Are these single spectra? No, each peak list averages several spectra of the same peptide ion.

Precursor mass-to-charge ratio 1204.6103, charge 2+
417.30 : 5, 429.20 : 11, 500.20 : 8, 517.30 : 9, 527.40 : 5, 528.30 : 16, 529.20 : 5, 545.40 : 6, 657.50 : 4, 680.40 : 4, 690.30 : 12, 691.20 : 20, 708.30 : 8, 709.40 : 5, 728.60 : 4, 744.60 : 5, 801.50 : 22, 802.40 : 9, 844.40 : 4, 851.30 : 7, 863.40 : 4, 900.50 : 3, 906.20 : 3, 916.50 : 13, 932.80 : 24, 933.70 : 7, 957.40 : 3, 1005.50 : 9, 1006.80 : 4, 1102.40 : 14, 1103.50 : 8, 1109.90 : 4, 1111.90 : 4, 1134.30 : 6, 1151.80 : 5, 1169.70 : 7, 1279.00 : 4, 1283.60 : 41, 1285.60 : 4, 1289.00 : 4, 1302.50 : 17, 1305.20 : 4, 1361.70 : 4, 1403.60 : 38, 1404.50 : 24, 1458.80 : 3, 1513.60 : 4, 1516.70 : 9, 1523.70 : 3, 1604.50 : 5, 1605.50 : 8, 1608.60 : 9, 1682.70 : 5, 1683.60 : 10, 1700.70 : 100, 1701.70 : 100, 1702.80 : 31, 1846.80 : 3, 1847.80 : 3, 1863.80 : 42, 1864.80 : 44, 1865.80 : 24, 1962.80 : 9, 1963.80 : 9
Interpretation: QGLFVYPSLTVTWDGSTTNPPK
Probability: 0.99
Modified residues: none
Molecular formula: C111H166N26O34
Taxon: Escherichia coli
Order not fixed by the main ion series: Q1-G2, L3-F4, P7-S8, V11-T12, G15-K22
Fragment annotation: 801.50 [y8], 916.50 [y9 +D], 1102.40 [y10 +W], 1302.50 [y12 +VT], 1403.60 [y13 +T], 1516.70 [y14 +L], 1700.70 [y16 +PS], 1863.80 [y17 +Y], 932.80 [y17++], 1962.80 [y18 +V], 1111.90 [y20++ +LF], 545.40 [b5], 708.30 [b6 +Y], 1005.50 [b9 +PSL], 1285.60 [y12-NH3], 1682.70 [y16-H2O], 1846.80 [y17-NH3], 429.20 [b4-NH3], 528.30 [b5-NH3], 690.30 [b6-H2O], 691.20 [b6-NH3], 517.30 [a5], 680.40 [a6], 529.20 [b5-NH3 M+1], 802.40 [y8 M+1], 1103.50 [y10 M+1], 1404.50 [y13 M+1], 1701.70 [y16 M+1], 1847.80 [y17-NH3 M+1], 1864.80 [y17 M+1], 1963.80 [y18 M+1]

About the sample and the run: The analysed material came from Escherichia coli. Method used for fragmentation: CID. The fragment scans are low resolution (about ±0.5 m/z).